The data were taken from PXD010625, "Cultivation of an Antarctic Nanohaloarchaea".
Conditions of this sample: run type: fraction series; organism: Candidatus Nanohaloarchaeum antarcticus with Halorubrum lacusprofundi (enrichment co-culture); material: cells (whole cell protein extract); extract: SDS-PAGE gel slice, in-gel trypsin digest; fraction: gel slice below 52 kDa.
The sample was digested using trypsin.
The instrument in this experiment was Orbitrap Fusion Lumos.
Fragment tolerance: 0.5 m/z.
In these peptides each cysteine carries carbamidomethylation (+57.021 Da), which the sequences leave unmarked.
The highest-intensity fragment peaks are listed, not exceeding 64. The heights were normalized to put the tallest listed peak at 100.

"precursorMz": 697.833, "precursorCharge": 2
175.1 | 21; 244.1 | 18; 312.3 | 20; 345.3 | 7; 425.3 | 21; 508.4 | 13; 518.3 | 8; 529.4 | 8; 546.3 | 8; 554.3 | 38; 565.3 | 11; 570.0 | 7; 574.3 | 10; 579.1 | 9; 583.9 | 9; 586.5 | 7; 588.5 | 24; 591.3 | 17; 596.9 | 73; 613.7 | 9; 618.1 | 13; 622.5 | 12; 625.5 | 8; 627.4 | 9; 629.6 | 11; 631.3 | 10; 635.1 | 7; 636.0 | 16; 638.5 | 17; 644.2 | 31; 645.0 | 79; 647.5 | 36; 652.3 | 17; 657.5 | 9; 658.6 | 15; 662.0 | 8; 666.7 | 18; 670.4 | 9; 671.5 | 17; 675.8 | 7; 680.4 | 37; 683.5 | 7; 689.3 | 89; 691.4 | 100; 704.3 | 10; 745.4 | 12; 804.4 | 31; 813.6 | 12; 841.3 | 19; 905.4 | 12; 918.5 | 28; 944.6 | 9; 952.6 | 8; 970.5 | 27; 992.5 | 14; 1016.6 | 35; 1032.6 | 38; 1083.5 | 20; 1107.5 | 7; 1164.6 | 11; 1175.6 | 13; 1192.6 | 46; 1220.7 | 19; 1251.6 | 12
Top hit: TTCNNIHEIHR [99%]
Monoisotopic mass: 1393.6521 Da
Intensity explained: 48%
Bonds covered: 10 of 10
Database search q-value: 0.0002
Measured neutral mass: 1393.651 Da
Residues whose order the peaks leave open: none
What each peak is: 175.1 = y1 or a2, 312.3 = y2, 345.3 = b3-H2O, 425.3 = y3, 554.3 = y4, 574.3 = b5-NH3, 591.3 = b5, 596.9 = y9^2, 638.5 = y10-H2O^2, 647.5 = y10^2, 691.4 = y5, 704.3 = b6, 804.4 = y6, 841.3 = b7, 918.5 = y7, 952.6 = b8-H2O, 970.5 = b8, 1032.6 = y8, 1083.5 = b9, 1175.6 = y9-NH3, 1192.6 = y9, 1220.7 = b10